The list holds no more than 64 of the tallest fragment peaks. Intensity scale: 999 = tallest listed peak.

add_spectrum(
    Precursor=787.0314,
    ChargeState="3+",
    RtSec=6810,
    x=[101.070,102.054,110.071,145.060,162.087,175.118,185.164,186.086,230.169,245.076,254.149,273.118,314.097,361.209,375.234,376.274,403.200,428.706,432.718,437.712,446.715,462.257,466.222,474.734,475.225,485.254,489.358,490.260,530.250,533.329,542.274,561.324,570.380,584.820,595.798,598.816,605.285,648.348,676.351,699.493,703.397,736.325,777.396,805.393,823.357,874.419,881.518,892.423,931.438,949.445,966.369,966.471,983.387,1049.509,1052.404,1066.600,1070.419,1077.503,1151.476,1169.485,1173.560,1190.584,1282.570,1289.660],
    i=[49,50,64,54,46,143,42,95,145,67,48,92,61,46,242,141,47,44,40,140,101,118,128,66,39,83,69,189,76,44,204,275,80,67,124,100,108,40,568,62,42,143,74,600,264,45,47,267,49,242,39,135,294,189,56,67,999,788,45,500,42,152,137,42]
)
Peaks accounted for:
* 175.12 = y1 +R
* 375.23 = y3 +TV
* 490.26 = y4 +D
* 605.29 = y5 +D
* 736.33 = y6 +M
* 823.36 = y7 +S
* 983.39 = y8 +C[Carbamidomethyl]
* 1070.42 = y9 +S
* 1169.49 = y10 +V
* 1282.57 = y11 +L
* 361.21 = b1 +[TMT6plex]-M
* 462.26 = b2 +T
* 561.32 = b3 +V
* 676.35 = b4 +D
* 805.39 = b5 +E
* 892.42 = b6 +S
* 949.45 = b7 +G
* 1077.50 = b8 +Q
* 1190.58 = b9 +L
* 1289.66 = b10 +V
* 966.37 = y8-NH3
* 1052.40 = y9-H2O
* 1151.48 = y10-H2O
* 874.42 = b6-H2O
* 931.44 = b7-H2O
* 1173.56 = b9-NH3
* 533.33 = a3
* 777.40 = a5
* 1049.51 = a8
* 145.06 = internal SG
* 186.09 = internal GQ
* 245.08 = internal DE
* 273.12 = internal SGQ
* 101.07 = Q immonium
* 102.05 = E immonium
* 230.17 = intact tag
Proposed sequence: [TMT6plex]-MTVDESGQLVSC[Carbamidomethyl]SMDDTVR
Posterior probability: 99%
Elemental formula: C91[13C]4H160N25[15N]O37S3; Theoretical neutral mass: 2358.0704 Da; Share of listed intensity explained: 77%; Cleavages seen: 17 of 18; Source protein: WD repeat domain 1 (WDR1, A0ABI7ZXA9); Protein positions: 371-389; Species: Felis catus; Neutral mass: 2358.072 Da

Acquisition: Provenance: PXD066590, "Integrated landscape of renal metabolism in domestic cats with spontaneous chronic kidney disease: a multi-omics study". The sample analysed here came from Felis catus. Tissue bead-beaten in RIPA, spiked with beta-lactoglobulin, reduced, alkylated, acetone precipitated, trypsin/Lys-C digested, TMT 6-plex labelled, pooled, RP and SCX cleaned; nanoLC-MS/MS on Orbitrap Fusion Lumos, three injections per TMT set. Recorded for this sample: material: kidney cortex. The peptides come from proteins digested with trypsin. Spectrometer: Orbitrap Fusion Lumos.